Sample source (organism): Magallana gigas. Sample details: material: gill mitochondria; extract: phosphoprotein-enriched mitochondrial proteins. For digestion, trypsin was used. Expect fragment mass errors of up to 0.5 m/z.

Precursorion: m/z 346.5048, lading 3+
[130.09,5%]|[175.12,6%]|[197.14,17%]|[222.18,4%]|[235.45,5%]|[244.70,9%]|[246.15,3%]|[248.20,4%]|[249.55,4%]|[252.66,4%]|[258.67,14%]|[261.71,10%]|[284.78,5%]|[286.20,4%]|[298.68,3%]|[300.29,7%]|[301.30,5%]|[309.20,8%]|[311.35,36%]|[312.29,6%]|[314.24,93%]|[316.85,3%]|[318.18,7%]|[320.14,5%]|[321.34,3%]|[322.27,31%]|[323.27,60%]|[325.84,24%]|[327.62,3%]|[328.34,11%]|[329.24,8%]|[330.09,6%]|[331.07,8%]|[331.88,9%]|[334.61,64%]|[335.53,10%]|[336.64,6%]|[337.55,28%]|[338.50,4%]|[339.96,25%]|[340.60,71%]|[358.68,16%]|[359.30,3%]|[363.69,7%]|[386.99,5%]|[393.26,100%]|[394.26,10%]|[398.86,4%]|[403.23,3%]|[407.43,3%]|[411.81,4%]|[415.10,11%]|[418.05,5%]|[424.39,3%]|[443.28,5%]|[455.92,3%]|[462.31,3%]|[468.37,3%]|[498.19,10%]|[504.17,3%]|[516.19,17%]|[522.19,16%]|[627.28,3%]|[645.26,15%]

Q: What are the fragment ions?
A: y1 175.12 | y2 322.27 | y3 393.26 | y3++ 197.14 | y4 522.19 | y4++ 261.71 | b2 286.20 | b3 415.10 | b4 516.19 | b4++ 258.67 | b5 645.26 | b5++ 323.27 | b6++ 358.68 | b4-H2O 498.19 | b5-H2O++ 314.24 | precursor-H2O+++ 340.60 | y3 13C 394.26

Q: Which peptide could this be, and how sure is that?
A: REETEAFR, probability 99%

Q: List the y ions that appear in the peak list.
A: y1, y2, y3 and y4.

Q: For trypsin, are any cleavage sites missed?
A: Missed sites: 1, after R1.

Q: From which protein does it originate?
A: procollagen-proline 4-dioxygenase (A0A8W8ILA0), residues 531 to 538; the same sequence is also encoded elsewhere (other genes: 3).